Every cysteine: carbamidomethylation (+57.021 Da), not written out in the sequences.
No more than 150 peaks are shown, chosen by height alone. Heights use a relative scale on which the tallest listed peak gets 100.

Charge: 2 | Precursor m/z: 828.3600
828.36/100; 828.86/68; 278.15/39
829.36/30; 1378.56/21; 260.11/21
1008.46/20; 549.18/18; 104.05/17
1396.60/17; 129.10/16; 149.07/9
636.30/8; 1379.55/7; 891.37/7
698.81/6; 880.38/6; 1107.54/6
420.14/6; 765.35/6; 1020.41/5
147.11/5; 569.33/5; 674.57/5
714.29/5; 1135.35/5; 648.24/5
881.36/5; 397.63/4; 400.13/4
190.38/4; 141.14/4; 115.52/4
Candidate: MQCEVKDEKDDMK (99%)
PTMs: only the fixed ones | Elemental formula: C65H110N18O26S3 | Share of listed intensity explained: 87% | Cleavages seen: 9 of 12 | Observed mass: 1654.705 Da
Peak labels: y1 at 147.11 | y2 at 278.15 | y5 at 636.30 | y6 at 765.35 | y7 at 880.38 | y8 at 1008.46 | y9 at 1107.54 | y11 at 1396.60 | y11²⁺ at 698.81 | b2 at 260.11 | b3 at 420.14 | b4 at 549.18 | b5 at 648.24 | b7 at 891.37 | b8 at 1020.41 | b11 at 1378.56 | y1-H2O at 129.10 | precursor²⁺ at 828.36 | imm(M) at 104.05 | precursor²⁺+i at 828.86 | precursor²⁺+2i at 829.36

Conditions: The sample originates from Homo sapiens. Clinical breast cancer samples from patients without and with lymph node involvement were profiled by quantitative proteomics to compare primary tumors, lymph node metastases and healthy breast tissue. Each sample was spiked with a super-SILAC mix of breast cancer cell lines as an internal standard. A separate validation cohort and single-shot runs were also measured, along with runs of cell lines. The sample: strain: MCF7; material: cell line. Digestion enzyme: trypsin. Fragment ions were generated by HCD.